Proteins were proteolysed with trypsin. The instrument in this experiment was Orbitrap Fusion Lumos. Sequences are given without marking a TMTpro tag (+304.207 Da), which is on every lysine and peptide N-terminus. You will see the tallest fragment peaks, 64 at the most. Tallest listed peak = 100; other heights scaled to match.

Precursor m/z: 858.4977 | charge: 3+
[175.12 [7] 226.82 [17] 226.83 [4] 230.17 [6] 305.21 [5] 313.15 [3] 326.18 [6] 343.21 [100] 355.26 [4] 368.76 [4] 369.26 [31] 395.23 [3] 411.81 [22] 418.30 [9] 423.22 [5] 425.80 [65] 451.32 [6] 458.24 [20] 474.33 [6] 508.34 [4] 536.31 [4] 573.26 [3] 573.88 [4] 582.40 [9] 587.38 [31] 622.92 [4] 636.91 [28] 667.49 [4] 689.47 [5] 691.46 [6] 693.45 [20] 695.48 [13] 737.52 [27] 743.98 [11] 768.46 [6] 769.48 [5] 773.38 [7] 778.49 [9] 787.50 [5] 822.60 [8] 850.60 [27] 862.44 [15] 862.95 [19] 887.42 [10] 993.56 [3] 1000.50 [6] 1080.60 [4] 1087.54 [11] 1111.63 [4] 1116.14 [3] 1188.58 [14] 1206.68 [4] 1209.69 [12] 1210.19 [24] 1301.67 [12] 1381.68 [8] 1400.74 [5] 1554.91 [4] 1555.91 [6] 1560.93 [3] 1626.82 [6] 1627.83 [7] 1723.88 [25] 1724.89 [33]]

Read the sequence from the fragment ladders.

Given a precursor m/z of 858.4977 and a charge of 3+, the neutral mass equals 2572.471 Da.

In the y series, reading runs from the C-terminus and begins at water plus a proton (19.018):
y1 175.12: +156.10 = R
y3 343.21: +168.09 = maybe A + P; order not shown
y4 458.24: +115.03 = D
y5 573.26: +115.02 = D
y7 773.38: +200.12 = maybe L/I + S, or T + V; order not shown
y8 887.42: +114.04 = N
y9 1000.50: +113.08 = L/I
y10 1087.54: +87.04 = S
y11 1188.58: +101.04 = T
y12 1301.67: +113.09 = L/I
y13 1400.74: +99.07 = V
y15 1626.82: +226.08 = maybe E + P; order not shown
y16 1723.88: +97.06 = P
Subtract the last y ion from the whole peptide (MH+): 849.60 = maybe K(+304.21) + L/I, after taking off the terminal +304.21; order not shown

b series from the N-terminal end, starting value H+ (1.007):
b1 737.52: +736.51 = K(+304.21) with the terminal +304.21
b2 850.60: +113.08 = L/I

Result: KLP[gap 226.08]VLTSLN[gap 200.12]DD[gap 168.09]R, incomplete where a mass is shown. Mass does not tell L from I, so L stands for either.

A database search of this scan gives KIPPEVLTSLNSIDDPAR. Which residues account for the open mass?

Gap 226.08 -> PE (226.095)
Gap 200.12 -> SI (200.116)
Gap 168.09 -> PA (168.090)
Peptide mass: 2572.472 Da (calculated).

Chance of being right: 0.99
Annotated peaks: 175.12 is y1; 305.21 is whole tag; 326.18 is y3-NH3; 343.21 is y3; 369.26 is b1++; 423.22 is PPEV internal; 425.80 is b2++; 458.24 is y4; 474.33 is b3++; 536.31 is PPEVL internal; 573.26 is y5; 587.38 is b5++; 636.91 is b6++; 693.45 is b7++; 737.52 is b1; 743.98 is b8++; 773.38 is y7; 778.49 is b9-H2O++; 787.50 is b9++; 822.60 is a2; 850.60 is b2; 862.44 is y16++; 862.95 is y16++ iso1; 887.42 is y8; 1000.50 is y9; 1087.54 is y10; 1116.14 is b15++; 1188.58 is y11; 1301.67 is y12; 1400.74 is y13; 1626.82 is y15; 1627.83 is y15 iso1; 1723.88 is y16; 1724.89 is y16 iso1